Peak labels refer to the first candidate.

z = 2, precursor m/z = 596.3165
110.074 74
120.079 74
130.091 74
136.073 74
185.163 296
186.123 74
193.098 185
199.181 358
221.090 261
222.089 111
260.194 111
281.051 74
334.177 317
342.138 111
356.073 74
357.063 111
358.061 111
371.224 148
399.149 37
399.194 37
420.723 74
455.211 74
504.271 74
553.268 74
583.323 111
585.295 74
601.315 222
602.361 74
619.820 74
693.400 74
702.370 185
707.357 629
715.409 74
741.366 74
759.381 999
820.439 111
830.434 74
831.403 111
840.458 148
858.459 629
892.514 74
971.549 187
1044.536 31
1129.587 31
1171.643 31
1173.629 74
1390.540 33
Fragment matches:
m/z 136.073: immonium Y
m/z 193.098: a2
m/z 221.090: b2
m/z 260.194: y2
m/z 334.177: b3
m/z 371.224: y3-H2O
m/z 420.723: y8-H2O++
m/z 455.211: PDEL internal
m/z 504.271: y4
m/z 601.315: y5
m/z 702.370: y6
m/z 741.366: y7-H2O
m/z 759.381: y7
m/z 840.458: y8-H2O
m/z 858.459: y8
m/z 971.549: y9
Matches:
1. GYLVGTPDELK, probability 99%
Modified residues: none; Explained intensity: 53%; Protein match: 2-hydroxyacyl-CoA lyase (LOC101501749, A0A1S2XGX2); Position in protein: 526-536; Taxon: Cicer arietinum; Measured neutral mass: 1190.618 Da

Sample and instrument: Sample source (organism): Cicer arietinum. Phenol extraction with methanolic ammonium acetate precipitation, TFE-based in-solution trypsin digestion, TiO2 phosphopeptide enrichment; LC-MS/MS on TripleTOF 6600. Proteolysis was carried out with trypsin. The instrument in this experiment was TripleTOF 6600.